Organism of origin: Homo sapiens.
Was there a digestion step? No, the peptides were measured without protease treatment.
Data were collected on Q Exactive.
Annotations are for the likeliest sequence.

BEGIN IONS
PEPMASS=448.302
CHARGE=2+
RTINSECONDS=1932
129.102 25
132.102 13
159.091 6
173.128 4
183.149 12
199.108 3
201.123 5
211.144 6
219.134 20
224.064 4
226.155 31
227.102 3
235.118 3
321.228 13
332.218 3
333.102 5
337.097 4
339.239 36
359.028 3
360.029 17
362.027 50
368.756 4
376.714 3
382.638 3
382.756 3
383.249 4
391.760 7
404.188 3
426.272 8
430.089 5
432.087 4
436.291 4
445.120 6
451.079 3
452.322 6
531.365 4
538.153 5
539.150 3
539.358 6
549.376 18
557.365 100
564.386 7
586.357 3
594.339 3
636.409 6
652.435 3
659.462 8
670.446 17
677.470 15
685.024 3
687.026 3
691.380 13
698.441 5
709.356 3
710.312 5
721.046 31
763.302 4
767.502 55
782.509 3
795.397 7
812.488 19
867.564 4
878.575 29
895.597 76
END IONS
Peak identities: 132.102 -> y1, 183.149 -> PI-CO internal, 201.123 -> y2-H2O, 211.144 -> PI internal, 219.134 -> y2, 226.155 -> b2, 321.228 -> b3-H2O, 332.218 -> y3, 339.239 -> b3, 382.756 -> b7++, 426.272 -> PKIS internal, 436.291 -> b4, 452.322 -> IPKI internal, 539.358 -> y5-H2O, 549.376 -> PIPKI internal, 557.365 -> y5, 564.386 -> b5, 636.409 -> PIPKIS internal, 652.435 -> y6-H2O, 659.462 -> b6-H2O, 670.446 -> y6, 677.470 -> b6, 767.502 -> y7, 895.597 -> precursor
What it could be:
1. KPIPKISL 0.99
PTMs: none
Explained intensity: 60%
Organism: Homo sapiens
Measured neutral mass: 894.589 Da
Order taken from the database: none